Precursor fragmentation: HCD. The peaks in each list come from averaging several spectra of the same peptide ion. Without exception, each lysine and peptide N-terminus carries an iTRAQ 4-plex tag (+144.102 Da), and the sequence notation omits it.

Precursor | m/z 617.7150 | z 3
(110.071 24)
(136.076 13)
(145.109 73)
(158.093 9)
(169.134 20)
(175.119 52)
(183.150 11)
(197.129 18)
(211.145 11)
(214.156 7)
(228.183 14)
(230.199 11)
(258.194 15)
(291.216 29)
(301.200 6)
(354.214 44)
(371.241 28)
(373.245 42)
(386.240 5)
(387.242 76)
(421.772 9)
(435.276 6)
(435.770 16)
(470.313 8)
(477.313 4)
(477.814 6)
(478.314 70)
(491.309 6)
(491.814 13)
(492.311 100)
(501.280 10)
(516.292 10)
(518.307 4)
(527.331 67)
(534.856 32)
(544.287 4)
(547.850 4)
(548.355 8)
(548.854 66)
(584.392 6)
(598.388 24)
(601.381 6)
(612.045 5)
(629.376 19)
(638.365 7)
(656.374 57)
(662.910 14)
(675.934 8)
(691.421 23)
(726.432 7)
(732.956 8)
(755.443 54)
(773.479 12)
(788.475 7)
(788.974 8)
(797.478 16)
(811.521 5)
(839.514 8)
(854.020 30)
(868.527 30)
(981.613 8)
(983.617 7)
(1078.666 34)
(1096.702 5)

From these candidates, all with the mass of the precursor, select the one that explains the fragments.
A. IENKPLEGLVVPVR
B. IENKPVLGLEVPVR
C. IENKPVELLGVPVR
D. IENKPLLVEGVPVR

IENKPLLVEGVPVR, option D.

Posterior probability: 99%
Peak annotations:
175.12 → y1
371.24 → y3
470.31 → y4
527.33 → y5
656.37 → y6
755.44 → y7
868.53 → y8
981.61 → y9
491.31 → y9^2
1078.67 → y10
675.93 → y11^2
732.96 → y12^2
797.48 → y13^2
258.19 → b1
501.28 → b3
773.48 → b4
435.77 → b5^2
983.62 → b6
492.31 → b6^2
1096.70 → b7
548.85 → b7^2
598.39 → b8^2
662.91 → b9^2
691.42 → b10^2
158.09 → y1-NH3
354.21 → y3-NH3
638.37 → y6-H2O
788.48 → y13-H2O^2
230.20 → a1
612.05 → precursor-NH3^3
169.13 → int VP-CO
183.15 → int PL-CO
197.13 → int VP
211.15 → int PL
387.24 → int NK
516.29 → int ENK
145.11 → cleaved tag
788.97 → y13-H2O^2 iso1